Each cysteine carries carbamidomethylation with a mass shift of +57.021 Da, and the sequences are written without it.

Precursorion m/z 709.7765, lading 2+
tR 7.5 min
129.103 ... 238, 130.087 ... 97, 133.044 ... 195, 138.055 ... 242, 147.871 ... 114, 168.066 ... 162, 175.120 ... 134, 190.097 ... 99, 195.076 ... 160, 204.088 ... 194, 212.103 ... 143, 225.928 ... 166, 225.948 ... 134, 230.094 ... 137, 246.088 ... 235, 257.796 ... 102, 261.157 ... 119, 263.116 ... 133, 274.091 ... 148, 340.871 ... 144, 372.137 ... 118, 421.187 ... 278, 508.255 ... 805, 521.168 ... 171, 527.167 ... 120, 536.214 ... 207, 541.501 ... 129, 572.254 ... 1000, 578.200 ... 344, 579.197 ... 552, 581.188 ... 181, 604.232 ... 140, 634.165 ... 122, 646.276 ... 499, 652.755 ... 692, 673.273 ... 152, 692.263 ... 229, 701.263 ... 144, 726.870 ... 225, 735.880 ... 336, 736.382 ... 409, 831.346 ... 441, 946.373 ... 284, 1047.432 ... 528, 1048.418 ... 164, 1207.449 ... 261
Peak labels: 261.16 -> y2 +NK; 421.19 -> y3 +C; 536.21 -> y4 +D; 673.27 -> y5 +H; 831.35 -> y7 +GT; 946.37 -> y8 +D; 1047.43 -> y9 +T; 1207.45 -> y10 +C; 604.23 -> y10++; 652.76 -> y11++ +P; 212.10 -> b2 +NP; 372.14 -> b3 +C; 129.10 -> y1-H2O; 130.09 -> y1-NH3; 195.08 -> b2-NH3; 701.26 -> p-NH3++; 527.17 -> internal-HDCN; 133.04 -> imm C(cam)
Peptide matches:
#1 NPCTDGTHDCNK: near certain
Modified residues: only the fixed ones; Mass error: +2.4 ppm; Share of listed intensity explained: 37%; Protein match: Thrombospondin-1 (THBS1, P07996); Observed mass: 1417.538 Da

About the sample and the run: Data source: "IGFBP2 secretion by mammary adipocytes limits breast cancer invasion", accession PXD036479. Organism(s): Homo sapiens. Recorded for this sample: material: conditioned medium; extract: GFP-trap immunoprecipitation after DTBP cross-linking. The digesting enzyme was trypsin. Mass spectrometer: Q Exactive HF. Fragmentation method: HCD.